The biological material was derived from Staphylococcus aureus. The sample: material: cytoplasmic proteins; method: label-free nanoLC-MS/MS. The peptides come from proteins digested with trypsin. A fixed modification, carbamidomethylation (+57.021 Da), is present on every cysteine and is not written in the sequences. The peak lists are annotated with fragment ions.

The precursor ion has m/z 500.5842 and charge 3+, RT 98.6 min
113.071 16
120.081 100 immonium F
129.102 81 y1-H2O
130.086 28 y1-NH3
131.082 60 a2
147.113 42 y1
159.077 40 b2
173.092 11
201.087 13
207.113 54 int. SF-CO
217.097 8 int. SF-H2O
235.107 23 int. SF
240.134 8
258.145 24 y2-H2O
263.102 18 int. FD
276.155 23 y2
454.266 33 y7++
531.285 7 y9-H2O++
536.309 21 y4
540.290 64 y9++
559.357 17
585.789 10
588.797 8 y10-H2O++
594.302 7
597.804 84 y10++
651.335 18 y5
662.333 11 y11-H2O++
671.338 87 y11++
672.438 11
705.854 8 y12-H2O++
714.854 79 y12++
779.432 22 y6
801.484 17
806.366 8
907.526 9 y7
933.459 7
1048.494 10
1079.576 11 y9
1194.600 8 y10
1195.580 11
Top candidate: ASFDGDKKDFLEK
Estimated probability: 99%
Calculated mass: 1498.7304 Da | Backbone bonds with an ion: 10 of 12 | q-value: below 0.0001 | Taxon: Staphylococcus aureus | Order taken from the database: G5-D6, F10-L11